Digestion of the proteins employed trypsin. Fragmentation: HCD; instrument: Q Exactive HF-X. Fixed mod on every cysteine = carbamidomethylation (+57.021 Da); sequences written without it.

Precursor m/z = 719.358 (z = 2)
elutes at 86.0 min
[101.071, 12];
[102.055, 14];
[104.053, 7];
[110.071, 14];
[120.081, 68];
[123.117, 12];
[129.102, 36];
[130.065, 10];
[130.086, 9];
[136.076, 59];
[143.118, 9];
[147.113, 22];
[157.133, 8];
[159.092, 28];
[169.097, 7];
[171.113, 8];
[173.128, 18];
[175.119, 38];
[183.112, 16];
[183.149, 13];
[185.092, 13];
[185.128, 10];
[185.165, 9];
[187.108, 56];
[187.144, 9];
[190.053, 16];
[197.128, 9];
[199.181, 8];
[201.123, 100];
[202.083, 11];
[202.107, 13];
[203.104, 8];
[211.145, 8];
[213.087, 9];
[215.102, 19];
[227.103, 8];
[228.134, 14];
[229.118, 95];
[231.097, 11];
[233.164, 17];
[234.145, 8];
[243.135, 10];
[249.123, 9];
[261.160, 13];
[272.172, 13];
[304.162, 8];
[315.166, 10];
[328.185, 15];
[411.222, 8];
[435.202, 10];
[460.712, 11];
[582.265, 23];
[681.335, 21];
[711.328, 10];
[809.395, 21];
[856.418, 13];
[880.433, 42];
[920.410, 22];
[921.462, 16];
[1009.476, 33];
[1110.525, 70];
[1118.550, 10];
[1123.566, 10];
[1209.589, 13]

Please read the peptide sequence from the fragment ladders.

At charge 2+, a precursor m/z of 719.358 gives a neutral mass of 1436.701 Da.

The y series goes from the C-terminus, and its starting value is water plus a proton (19.018):
y1 175.119: +156.101 = R
y2 304.162: +129.043 = E
y3 435.202: +131.040 = M
y4 582.265: +147.063 = F
y5 681.335: +99.070 = V
y6 809.395: +128.060 = Q
y7 880.433: +71.038 = A
y8 1009.476: +129.043 = E
y9 1110.525: +101.049 = T
y10 1209.589: +99.064 = V
How far from the last y ion to MH+? 228.12 = possibly D + L/I, or E + V (order not shown)

From a start of one proton (1.007), the b ions read from the N-terminal end:
b2 229.118: +228.111 = possibly D + L/I, or E + V, or M + P (order not shown)
b3 328.185: +99.067 = V

The steps fix <228.111>VTEAQVFMER, where a mass stands for residues that they leave open.

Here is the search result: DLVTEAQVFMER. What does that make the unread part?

The gap of 228.111 is DL, calculated 228.111.
Calculated mass 1436.697 Da; observed 1436.701 Da.

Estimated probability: 0.99
Identified fragments:
a2: 201.123
b2: 229.118
y9: 1110.525
F immonium: 120.081
y7: 880.433
y1: 175.119
y8: 1009.476
y4: 582.265
y5: 681.335
y6: 809.395
b3: 328.185
internal-QV: 228.134
E immonium: 102.055
y10: 1209.589
Q immonium: 101.071
internal-TE: 231.097
y3: 435.202
internal-TE-H2O: 213.087
y2: 304.162
internal-TE-CO: 203.104
b4-H2O: 411.222
M immonium: 104.053